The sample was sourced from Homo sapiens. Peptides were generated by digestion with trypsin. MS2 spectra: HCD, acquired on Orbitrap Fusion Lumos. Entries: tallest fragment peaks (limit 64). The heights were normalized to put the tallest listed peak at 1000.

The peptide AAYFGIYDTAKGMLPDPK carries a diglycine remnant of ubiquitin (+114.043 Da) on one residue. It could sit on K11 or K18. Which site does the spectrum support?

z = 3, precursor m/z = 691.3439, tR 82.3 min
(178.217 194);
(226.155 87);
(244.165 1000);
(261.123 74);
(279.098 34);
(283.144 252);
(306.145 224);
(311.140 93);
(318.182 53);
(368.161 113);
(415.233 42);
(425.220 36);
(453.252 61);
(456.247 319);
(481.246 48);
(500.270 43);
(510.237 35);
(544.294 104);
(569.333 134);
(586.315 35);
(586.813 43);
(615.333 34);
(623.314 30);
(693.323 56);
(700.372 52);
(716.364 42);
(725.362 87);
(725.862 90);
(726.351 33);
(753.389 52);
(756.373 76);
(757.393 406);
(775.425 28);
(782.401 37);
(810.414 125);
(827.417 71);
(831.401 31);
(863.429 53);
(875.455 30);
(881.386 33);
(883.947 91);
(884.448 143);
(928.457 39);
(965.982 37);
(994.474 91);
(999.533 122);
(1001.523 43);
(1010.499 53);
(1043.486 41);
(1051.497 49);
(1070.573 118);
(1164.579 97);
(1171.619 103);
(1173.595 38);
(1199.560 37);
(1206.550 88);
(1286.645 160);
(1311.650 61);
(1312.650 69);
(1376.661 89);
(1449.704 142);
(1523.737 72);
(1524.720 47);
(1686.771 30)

The modified site is K11, giving AAYFGIYDTAK(gg)GMLPDPK. Evidence: y2 at 244.165, y4 at 456.247 and y7 at 757.393. Fits K11. Does not fit K18.

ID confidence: high
Peak annotations:
ion	m/z
y2	244.165
y7	757.393
y4	456.247
internal-YF-28	283.144
b3	306.145
y11	1286.645
y15^2+i	884.448
y12	1449.704
y5	569.333
y14^2	810.414
y8	999.533
y9	1070.573
internal-YFG	368.161
internal-K(gg)GML	544.294
y10	1171.619
internal-YF	311.140
y15^2	883.947
y12^2+i	725.862
y2-18	226.155
y12^2	725.362
internal-FGI	318.182
y6	700.372
internal-YFGI	481.246
y8^2	500.270
y10^2+i	586.813
internal-TAK(gg)	415.233
b5	510.237
y10^2	586.315
internal-YD	279.098
b6	623.314